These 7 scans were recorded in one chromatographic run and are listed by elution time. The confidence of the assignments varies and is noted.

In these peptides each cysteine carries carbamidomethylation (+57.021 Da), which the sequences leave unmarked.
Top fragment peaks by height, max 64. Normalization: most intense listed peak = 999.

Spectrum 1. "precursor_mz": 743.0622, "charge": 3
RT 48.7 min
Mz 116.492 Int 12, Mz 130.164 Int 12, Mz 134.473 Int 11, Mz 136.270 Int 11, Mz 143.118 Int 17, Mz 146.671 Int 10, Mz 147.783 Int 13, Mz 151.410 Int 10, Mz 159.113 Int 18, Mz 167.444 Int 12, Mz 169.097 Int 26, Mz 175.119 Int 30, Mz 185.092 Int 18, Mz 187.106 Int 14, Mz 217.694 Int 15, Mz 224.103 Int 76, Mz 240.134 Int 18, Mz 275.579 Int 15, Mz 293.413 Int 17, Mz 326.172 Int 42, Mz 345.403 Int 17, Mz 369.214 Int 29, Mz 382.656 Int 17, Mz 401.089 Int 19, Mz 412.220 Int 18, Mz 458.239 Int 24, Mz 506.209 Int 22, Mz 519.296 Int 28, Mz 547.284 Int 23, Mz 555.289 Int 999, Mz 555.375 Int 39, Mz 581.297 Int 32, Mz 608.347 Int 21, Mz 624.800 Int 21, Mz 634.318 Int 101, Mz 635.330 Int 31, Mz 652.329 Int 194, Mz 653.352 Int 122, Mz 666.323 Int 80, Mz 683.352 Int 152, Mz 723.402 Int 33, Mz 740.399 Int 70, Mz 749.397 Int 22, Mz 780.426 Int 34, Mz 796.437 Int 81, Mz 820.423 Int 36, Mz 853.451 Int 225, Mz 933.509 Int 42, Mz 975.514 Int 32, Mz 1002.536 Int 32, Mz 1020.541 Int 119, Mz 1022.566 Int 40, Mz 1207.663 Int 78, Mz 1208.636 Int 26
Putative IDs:
* PLDSPAAPALSPSGLGLQPGPER	very high
Molecular formula: C98H159N27O32
Theoretical neutral mass: 2226.1644 Da
Mass error: +0.1 ppm
From protein: Rho GTPase-activating protein 44 (ARHGAP44, Q17R89)
Measured neutral mass: 2226.165 Da
Marked peaks: y5 at 555.289, y8 at 853.451, b7 at 652.329, y6 at 683.352, b11 at 1020.541, b7-18 at 634.318, y7 at 796.437, y6-17 at 666.323, y12 at 1207.663, b3 at 326.172, b10 at 933.509, b9 at 820.423, b6 at 581.297, b11-18 at 1002.536, y1 at 175.119, PALS internal at 369.214, PA internal at 169.097, y4 at 458.239, y11-17^2+ at 547.284, b8 at 749.397, PSGLG internal at 412.220, SP internal at 185.092, PAA internal at 240.134

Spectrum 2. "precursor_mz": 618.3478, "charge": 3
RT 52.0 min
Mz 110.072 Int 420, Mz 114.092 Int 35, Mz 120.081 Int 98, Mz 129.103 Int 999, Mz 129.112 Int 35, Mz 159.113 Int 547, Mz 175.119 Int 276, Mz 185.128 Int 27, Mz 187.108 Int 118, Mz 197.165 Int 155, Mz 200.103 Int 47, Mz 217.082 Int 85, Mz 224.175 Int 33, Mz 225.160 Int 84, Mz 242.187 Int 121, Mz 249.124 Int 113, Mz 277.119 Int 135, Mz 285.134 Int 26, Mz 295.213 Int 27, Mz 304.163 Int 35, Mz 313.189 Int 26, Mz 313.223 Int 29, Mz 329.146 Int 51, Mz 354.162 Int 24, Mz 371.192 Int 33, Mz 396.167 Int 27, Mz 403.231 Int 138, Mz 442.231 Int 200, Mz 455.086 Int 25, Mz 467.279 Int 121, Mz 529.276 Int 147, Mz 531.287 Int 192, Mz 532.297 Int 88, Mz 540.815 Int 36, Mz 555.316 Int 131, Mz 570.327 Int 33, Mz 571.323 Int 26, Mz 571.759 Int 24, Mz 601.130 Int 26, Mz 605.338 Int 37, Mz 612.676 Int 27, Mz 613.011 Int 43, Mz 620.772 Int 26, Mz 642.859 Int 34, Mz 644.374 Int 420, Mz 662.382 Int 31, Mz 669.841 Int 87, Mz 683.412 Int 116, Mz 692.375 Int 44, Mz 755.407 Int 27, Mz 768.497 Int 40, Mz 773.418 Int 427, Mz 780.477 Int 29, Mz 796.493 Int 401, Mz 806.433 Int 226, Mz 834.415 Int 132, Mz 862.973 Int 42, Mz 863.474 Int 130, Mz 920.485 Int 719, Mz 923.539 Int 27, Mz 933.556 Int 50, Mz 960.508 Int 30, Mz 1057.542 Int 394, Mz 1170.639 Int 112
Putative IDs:
* KLAQELIHFELQVER	very high
Molecular formula: C84H137N23O24
Theoretical neutral mass: 1852.0207 Da
Mass error: +0.5 ppm
From protein: Rho GTPase-activating protein 44 (ARHGAP44, Q17R89)
Measured neutral mass: 1852.022 Da
Marked peaks: y7 at 920.485, y6 at 773.418, y5 at 644.374, immonium H at 110.072, b7 at 796.493, y8 at 1057.542, y1 at 175.119, y13^2+ at 806.433, LAQE internal at 442.231, y4 at 531.287, y8^2+ at 529.276, y3 at 403.231, FE internal at 277.119, b8^2+ at 467.279, b2 at 242.187, b6 at 683.412, FE-28 internal at 249.124, y9 at 1170.639, immonium F at 120.081, b9-17^2+ at 532.297, b2-17 at 225.160, AQE internal at 329.146, b8 at 933.556, AQ internal at 200.103, precursor-17^3+ 13C at 613.011, y14^2+ at 862.973, a7 at 768.497, b10^2+ at 605.338, b9^2+ at 540.815, immonium R at 129.112, y2 at 304.163, QEL internal at 371.192, b5 at 570.327, b2-18 at 224.175, b3 at 313.223, LA internal at 185.128, precursor-17^3+ at 612.676, y6-18 at 755.407, b3-18 at 295.213, HF internal at 285.134, LAQ internal at 313.189

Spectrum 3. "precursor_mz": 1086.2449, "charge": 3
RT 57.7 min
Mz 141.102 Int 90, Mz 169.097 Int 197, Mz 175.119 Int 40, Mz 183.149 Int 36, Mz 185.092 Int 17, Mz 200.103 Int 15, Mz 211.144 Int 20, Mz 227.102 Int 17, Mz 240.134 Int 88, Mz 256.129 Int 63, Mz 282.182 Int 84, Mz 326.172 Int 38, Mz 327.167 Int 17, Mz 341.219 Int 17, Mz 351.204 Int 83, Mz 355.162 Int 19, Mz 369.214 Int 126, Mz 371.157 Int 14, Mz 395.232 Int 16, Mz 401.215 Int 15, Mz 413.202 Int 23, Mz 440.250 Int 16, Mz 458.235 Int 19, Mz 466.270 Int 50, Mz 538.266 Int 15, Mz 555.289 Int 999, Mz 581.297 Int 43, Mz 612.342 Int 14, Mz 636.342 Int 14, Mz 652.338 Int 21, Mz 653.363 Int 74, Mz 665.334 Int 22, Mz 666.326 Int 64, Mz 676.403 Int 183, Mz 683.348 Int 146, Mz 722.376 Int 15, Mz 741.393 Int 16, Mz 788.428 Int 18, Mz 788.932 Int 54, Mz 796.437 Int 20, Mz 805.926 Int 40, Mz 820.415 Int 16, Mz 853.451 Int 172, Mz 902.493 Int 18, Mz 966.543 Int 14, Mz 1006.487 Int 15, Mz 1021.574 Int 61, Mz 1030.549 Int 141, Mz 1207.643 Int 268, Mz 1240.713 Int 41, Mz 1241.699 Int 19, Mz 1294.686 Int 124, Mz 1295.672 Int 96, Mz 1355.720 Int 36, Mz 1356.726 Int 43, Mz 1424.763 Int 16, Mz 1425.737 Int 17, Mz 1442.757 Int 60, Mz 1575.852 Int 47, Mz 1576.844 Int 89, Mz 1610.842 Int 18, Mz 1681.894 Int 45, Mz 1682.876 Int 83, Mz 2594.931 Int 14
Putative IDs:
* APLPSPLPEQPLDSPAAPALSPSGLGLQPGPER	high
* APLSPPLPEQPLDSPAAPALSPSGLGLQPGPER	very low
These differ by one swap of neighbours.
Molecular formula: C146H234N38O46
Theoretical neutral mass: 3255.7139 Da
Mass error: -0.3 ppm
From protein: Rho GTPase-activating protein 44 (ARHGAP44, Q17R89)
Measured neutral mass: 3255.713 Da
Marked peaks (top candidate): y5 at 555.289, y12 at 1207.643, b2 at 169.097, b7 at 676.403, y8 at 853.451, y6 at 683.348, b10 at 1030.549, PALS internal at 369.214, y13 at 1294.686, a2 at 141.102, PAA internal at 240.134, b3 at 282.182, y6-17 at 666.326, SPA internal at 256.129, b14 at 1442.757, b5 at 466.270, y16 at 1575.852, b17 at 1681.894, PLDSPA internal at 581.297, b13 13C at 1356.726, y1 at 175.119, PLD internal at 326.172, b13 at 1355.720, PL-28 internal at 183.149, PLDS internal at 413.202, y6-18 at 665.334, y7 at 796.437, PL internal at 211.144, y4 at 458.235, PEQ internal at 355.162, y16^2+ at 788.428, b16 at 1610.842, b9 at 902.493, b14-17 at 1425.737, PE internal at 227.102, GLGL internal at 341.219, SPAA internal at 327.167, PS internal at 185.092, PLPS internal at 395.232, y5-17 at 538.266, y3 at 401.215, y9 at 966.543, DSPA internal at 371.157

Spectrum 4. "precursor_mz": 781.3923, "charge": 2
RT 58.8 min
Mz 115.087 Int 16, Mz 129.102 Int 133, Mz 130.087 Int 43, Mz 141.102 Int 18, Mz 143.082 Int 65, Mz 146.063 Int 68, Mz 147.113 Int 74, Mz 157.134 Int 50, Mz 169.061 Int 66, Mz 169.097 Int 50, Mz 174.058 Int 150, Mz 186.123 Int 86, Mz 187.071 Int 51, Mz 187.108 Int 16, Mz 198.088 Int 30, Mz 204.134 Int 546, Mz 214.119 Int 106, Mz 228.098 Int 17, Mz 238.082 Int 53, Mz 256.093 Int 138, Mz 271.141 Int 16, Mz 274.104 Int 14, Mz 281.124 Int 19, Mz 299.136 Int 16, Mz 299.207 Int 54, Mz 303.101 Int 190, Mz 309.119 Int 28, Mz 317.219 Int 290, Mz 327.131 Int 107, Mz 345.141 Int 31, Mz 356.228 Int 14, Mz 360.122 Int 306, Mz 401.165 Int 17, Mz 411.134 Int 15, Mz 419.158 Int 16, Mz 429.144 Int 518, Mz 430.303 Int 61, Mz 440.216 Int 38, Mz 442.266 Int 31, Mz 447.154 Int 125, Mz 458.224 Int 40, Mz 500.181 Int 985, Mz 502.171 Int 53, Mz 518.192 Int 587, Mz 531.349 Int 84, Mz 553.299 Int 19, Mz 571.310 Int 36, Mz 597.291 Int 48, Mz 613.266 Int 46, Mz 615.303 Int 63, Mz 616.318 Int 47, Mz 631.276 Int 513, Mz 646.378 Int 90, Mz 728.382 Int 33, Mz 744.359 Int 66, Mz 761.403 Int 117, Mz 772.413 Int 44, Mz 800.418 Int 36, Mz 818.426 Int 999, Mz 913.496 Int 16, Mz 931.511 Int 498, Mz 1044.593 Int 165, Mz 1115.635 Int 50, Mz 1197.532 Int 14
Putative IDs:
* (+42.01)-MEGSAILGDDTLLGK	very high
Molecular formula: C66H112N16O25S
Theoretical neutral mass: 1560.7705 Da
Mass error: -0.3 ppm
From protein: Rho GTPase-activating protein 44 (ARHGAP44, Q17R89)
Measured neutral mass: 1560.770 Da
Marked peaks: y8 at 818.426, b5-18 at 500.181, b5 at 518.192, y2 at 204.134, b4-18 at 429.144, b6 at 631.276, y9 at 931.511, b3 at 360.122, y3 at 317.219, b2 at 303.101, y10 at 1044.593, b1 at 174.058, EGS-18 internal at 256.093, y1-18 at 129.102, b4 at 447.154, y7 at 761.403, y6 at 646.378, y2-18 at 186.123, y5 at 531.349, y1 at 147.113, a1 at 146.063, b7 at 744.359, EG-18 internal at 169.061, y4 at 430.303, y3-18 at 299.207, EG internal at 187.071, y11 at 1115.635, b6-18 at 613.266, y1-17 at 130.087, y8-18 at 800.418, EGSA internal at 345.141, LGDD internal at 401.165, a4 at 419.158, y2-17 at 187.108, y9-18 at 913.496, EGS internal at 274.104

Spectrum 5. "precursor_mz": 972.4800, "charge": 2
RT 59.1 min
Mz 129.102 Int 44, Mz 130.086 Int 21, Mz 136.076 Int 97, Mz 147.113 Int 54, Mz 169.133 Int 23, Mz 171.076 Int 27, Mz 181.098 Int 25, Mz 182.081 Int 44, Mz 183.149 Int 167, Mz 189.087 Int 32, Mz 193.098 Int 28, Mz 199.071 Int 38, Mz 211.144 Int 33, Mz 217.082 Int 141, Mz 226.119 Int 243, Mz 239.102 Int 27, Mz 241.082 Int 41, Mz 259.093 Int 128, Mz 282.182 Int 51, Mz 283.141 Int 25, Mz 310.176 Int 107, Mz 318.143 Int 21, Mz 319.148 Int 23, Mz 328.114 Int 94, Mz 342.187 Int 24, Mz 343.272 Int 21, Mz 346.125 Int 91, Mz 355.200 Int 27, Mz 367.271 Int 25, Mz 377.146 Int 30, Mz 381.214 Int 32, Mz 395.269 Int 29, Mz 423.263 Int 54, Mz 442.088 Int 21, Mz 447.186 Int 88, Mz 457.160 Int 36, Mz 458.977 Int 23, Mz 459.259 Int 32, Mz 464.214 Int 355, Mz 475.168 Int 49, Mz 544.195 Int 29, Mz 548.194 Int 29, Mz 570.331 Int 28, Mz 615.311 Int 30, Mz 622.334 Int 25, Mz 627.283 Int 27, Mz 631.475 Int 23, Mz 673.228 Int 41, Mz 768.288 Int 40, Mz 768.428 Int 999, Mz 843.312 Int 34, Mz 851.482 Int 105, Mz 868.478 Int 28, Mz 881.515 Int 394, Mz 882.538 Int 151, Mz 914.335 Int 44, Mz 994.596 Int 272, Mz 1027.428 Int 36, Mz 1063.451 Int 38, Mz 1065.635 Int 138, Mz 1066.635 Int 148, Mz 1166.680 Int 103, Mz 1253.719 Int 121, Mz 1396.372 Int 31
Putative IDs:
* (+43.01)-ASCLFRTAIIMETPYK	low
* M(+15.99)SQERPTFYRQELNK as its M+1 isotope	very low
Measured neutral mass: 1942.945 Da
Marked peaks (top candidate): y2 at 310.176, immonium Y at 136.076, y1 at 147.113, y1-18 at 129.102, y1-17 at 130.086

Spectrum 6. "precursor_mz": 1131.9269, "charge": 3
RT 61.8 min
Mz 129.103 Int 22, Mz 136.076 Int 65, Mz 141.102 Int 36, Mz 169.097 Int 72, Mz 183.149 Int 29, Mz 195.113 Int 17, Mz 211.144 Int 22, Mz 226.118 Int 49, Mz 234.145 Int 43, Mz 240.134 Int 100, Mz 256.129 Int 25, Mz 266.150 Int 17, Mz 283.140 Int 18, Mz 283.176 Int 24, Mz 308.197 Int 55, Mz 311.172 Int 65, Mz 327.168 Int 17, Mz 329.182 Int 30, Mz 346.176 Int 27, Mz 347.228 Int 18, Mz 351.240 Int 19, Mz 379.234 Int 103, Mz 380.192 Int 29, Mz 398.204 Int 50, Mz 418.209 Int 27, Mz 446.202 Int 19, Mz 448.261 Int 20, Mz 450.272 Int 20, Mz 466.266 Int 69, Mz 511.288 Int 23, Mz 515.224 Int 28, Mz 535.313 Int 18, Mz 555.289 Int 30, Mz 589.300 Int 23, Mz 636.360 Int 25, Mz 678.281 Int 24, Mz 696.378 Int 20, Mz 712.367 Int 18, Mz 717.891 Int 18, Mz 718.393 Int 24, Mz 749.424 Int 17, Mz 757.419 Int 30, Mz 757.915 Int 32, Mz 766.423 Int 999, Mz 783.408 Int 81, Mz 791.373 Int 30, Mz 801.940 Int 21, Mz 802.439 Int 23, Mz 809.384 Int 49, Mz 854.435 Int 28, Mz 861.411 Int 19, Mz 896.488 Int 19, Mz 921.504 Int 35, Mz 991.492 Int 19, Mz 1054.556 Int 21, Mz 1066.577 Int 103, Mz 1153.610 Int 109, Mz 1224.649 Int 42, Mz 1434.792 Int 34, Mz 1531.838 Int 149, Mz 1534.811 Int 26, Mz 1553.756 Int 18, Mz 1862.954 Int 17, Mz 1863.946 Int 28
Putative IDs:
* LSYPQGYSLASGQLSPAAAPPLASPSVFTSTLSK	high
Molecular formula: C154H241N37O49
Theoretical neutral mass: 3392.7504 Da
Mass error: +2.5 ppm
From protein: Rho GTPase-activating protein 44 (ARHGAP44, Q17R89)
Measured neutral mass: 3392.759 Da
Marked peaks: y15^2+ at 766.423, y15 at 1531.838, y11 at 1153.610, APPL internal at 379.234, y10 at 1066.577, PAA internal at 240.134, PA internal at 169.097, PPLAS internal at 466.266, PAAA internal at 311.172, immonium Y at 136.076, PPL internal at 308.197, b7 at 809.384, PQ internal at 226.118, y2 at 234.145, y12 at 1224.649, PA-28 internal at 141.102, y19^2+ at 921.504, y14 at 1434.792, y15-17^2+ at 757.915, y15-18^2+ at 757.419, b7-18 at 791.373, QLS internal at 329.182, PL-28 internal at 183.149, b3-18 at 346.176, y6 at 636.360, SPA internal at 256.129, y14^2+ 13C at 718.393, y16^2+ 13C at 802.439, b5 at 589.300, y1-18 at 129.103, PL internal at 211.144, y16^2+ at 801.940, YPQG internal at 446.202, b9-18 at 991.492, PQG internal at 283.140, y14^2+ at 717.891, y3 at 347.228, y5 at 535.313, SPAA internal at 327.168, APP internal at 266.150, PP internal at 195.113

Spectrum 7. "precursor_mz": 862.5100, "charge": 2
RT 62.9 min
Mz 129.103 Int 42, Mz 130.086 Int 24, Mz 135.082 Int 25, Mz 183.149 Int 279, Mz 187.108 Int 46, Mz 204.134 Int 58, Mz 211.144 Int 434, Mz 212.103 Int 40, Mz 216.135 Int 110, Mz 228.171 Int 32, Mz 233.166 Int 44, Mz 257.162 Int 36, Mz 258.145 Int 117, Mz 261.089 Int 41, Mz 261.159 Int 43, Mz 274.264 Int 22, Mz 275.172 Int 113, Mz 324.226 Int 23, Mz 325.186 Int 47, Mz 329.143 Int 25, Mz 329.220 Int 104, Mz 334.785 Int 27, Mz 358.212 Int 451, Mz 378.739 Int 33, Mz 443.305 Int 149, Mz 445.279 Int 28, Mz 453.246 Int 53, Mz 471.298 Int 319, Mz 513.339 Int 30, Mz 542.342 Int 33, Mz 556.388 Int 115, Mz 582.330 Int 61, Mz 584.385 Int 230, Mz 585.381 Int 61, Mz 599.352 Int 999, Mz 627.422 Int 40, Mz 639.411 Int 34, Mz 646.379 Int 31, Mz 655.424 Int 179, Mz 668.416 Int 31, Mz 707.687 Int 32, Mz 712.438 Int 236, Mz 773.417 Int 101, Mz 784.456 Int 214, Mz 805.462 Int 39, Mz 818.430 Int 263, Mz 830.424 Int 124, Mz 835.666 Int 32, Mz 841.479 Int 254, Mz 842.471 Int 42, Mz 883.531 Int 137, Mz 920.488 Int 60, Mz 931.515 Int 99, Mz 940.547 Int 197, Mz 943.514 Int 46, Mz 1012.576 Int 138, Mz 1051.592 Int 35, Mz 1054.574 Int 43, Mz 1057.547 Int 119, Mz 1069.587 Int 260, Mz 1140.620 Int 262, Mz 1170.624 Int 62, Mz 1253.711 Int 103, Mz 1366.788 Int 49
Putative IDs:
* PLFLLAEVEIPNIQK	high
Molecular formula: C82H134N18O22
Theoretical neutral mass: 1722.9920 Da
Mass error: +7.8 ppm
From protein: Rho GTPase-activating protein 44 (ARHGAP44, Q17R89)
Measured neutral mass: 1723.005 Da
Marked peaks: y5 at 599.352, b3 at 358.212, b2 at 211.144, b4 at 471.298, a2 at 183.149, y10 at 1140.620, y9 at 1069.587, y7 at 841.479, y6 at 712.438, b5 at 584.385, b7 at 784.456, y8 at 940.547, b6 at 655.424, a4 at 443.305, b9 at 1012.576, b8 at 883.531, y2-17 at 258.145, a5 at 556.388, y2 at 275.172, y11 at 1253.711, y5-17 at 582.330, PNIQ internal at 453.246, y12 at 1366.788, IPN internal at 325.186, LF-28 internal at 233.166, LF internal at 261.159, y1-18 at 129.103, PN internal at 212.103, a6 at 627.422, y14-17^2+ at 805.462, y2-18 at 257.162, y9-18 at 1051.592, FLLA internal at 445.279, y1-17 at 130.086

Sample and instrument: Sample origin: Homo sapiens. Precursor fragmentation: HCD.